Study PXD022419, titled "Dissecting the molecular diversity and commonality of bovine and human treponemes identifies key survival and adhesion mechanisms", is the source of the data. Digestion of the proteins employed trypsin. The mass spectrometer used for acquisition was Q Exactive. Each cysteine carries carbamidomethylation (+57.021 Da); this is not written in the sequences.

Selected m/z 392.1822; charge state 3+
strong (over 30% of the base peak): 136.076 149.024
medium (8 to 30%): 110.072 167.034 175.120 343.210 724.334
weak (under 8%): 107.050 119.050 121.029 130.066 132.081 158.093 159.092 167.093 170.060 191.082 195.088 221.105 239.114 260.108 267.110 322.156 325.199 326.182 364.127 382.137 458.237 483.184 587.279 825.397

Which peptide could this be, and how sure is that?
YWTHEDPAR, 99%

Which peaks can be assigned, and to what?
imm. H	110.072
imm. Y	136.076
y(1)-NH3	158.093
imm. W	159.092
y(1)	175.120
int(TH-H2O)	221.105
int(TH)	239.114
int(HE)	267.110
a(2)	322.156
y(3)-H2O	325.199
y(3)-NH3	326.182
y(3)	343.210
int(HED-H2O)	364.127
int(HED)	382.137
y(4)	458.237
int(THED)	483.184
y(5)	587.279
y(6)	724.334

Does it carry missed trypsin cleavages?
Missed sites: 0.

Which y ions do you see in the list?
y1, y3, y4, y5 and y6.

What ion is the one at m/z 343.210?
You are looking at y(3) at m/z 343.210, which corresponds to the last 3 residues (PAR), charge 1+.